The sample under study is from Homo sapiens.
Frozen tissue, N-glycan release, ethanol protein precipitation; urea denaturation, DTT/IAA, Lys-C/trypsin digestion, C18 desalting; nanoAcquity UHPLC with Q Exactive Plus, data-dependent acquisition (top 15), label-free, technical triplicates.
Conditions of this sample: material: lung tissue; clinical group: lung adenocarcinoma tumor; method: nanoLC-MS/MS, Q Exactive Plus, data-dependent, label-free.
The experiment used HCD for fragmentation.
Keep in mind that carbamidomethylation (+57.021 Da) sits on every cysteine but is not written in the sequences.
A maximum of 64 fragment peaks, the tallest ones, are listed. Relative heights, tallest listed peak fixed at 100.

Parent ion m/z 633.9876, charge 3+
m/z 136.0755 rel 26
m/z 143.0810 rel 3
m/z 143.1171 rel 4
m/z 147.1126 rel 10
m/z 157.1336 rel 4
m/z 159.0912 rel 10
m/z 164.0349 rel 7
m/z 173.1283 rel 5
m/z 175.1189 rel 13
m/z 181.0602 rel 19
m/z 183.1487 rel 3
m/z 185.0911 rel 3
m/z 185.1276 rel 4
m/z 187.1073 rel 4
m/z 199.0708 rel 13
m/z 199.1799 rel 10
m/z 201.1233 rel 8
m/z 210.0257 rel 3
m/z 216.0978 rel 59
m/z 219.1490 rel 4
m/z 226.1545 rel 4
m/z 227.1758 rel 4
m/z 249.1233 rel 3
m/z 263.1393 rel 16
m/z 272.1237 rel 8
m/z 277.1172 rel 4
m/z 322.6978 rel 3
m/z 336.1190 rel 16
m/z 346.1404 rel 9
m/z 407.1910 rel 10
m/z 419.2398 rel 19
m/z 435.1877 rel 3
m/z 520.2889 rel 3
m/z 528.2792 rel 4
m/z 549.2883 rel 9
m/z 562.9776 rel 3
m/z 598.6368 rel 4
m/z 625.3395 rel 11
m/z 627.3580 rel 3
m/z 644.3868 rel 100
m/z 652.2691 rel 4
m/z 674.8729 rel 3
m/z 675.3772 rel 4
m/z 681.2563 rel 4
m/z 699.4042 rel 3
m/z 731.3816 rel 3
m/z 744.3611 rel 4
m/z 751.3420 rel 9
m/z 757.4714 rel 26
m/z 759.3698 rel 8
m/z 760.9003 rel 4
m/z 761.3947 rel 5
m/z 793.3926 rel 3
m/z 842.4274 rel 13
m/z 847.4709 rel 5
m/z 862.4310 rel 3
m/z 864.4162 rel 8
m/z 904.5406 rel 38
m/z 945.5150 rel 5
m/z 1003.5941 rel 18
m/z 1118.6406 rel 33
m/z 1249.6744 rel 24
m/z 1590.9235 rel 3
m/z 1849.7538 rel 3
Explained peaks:
175.1189: y1
419.2398: y3
644.3868: y5
322.6978: y5 2+
757.4714: y6
904.5406: y7
1118.6406: y9
1249.6744: y10
625.3395: y10 2+
674.8729: y11 2+
760.9003: y13 2+
842.4274: y14 2+
216.0978: b2
627.3580: y5-NH3
199.0708: b2-NH3
226.1545: internal PK
272.1237: internal GDV
336.1190: internal YGD
346.1404: internal DVM
435.1877: internal YGDV
136.0755: Y immonium
675.3772: y11 2+ 13C
Best candidate: SQYGDVMDVFIPKPFR picked at isotope +1
Estimated confidence: 90%
Next best: nothing close
Formula: C88H131N21O24S | Calculated monoisotopic mass: 1897.9397 Da | Backbone bonds with an ion: 10 of 15 | Protein's organism: Homo sapiens | Stretches of unproven order: S1-Q2, G4-D5, D8-V9, P12-K13, P14-F15